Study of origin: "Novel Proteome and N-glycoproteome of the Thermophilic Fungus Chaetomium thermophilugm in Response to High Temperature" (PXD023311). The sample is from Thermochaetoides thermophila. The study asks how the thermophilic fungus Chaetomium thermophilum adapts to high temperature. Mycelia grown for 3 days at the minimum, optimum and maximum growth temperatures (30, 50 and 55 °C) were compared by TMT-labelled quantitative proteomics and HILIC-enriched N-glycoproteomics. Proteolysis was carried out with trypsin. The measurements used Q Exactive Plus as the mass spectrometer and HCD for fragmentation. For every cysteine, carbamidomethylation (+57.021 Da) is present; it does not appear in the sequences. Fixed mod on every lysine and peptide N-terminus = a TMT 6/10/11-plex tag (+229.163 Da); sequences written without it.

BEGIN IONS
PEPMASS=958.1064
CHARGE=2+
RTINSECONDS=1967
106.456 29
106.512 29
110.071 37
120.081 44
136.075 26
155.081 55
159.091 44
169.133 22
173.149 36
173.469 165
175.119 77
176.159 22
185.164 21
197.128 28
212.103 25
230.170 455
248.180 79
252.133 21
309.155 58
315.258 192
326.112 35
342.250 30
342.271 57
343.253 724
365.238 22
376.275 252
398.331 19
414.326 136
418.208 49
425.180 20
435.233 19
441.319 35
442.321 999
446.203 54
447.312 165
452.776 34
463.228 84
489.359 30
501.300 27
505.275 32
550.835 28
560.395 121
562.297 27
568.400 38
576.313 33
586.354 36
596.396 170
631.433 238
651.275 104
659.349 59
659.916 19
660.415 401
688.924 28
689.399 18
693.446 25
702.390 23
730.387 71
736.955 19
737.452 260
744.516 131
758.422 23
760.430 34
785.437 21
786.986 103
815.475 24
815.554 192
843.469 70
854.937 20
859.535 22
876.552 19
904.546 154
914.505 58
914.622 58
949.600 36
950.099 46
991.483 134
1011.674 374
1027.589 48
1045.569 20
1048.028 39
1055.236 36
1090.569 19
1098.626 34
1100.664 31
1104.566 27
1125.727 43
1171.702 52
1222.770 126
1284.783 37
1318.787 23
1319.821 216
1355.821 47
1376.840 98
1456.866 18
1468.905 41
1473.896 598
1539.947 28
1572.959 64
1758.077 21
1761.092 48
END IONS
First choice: IVPGPPNPVAIALAK
Match probability: 99%
Formula: C85[13C]8H157N19[15N]2O21; Mass error: -4.7 ppm; Share of listed intensity explained: 76%; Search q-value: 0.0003; Neutral mass: 1914.198 Da; Residues whose order the peaks leave open: P6-N7
Labelled peaks:
  155.081 internal PG
  169.133 internal VP-CO
  197.128 internal VP
  212.103 internal PN
  230.170 tag ion
  252.133 internal PGP
  309.155 internal PPN
  315.258 a1
  343.253 b1
  376.275 y1
  414.326 a2
  442.321 b2
  447.312 y2
  463.228 internal PGPPN
  505.275 internal PPNPV
  560.395 y3
  568.400 a4
  576.313 internal PPNPVA
  596.396 b4
  631.433 y4
  660.415 y11^2
  688.924 y12^2
  693.446 b5
  737.452 y13^2
  744.516 y5
  786.986 y14^2
  815.554 y6
  876.552 a7
  904.546 b7
  914.622 y7
  949.600 parent-NH3^2
  950.099 parent-NH3^2 13C
  1011.674 y8
  1100.664 b9
  1171.702 b10
  1222.770 y10
  1284.783 b11
  1319.821 y11
  1355.821 b12
  1376.840 y12
  1456.866 y13-NH3
  1468.905 b13
  1473.896 y13
  1539.947 b14
  1572.959 y14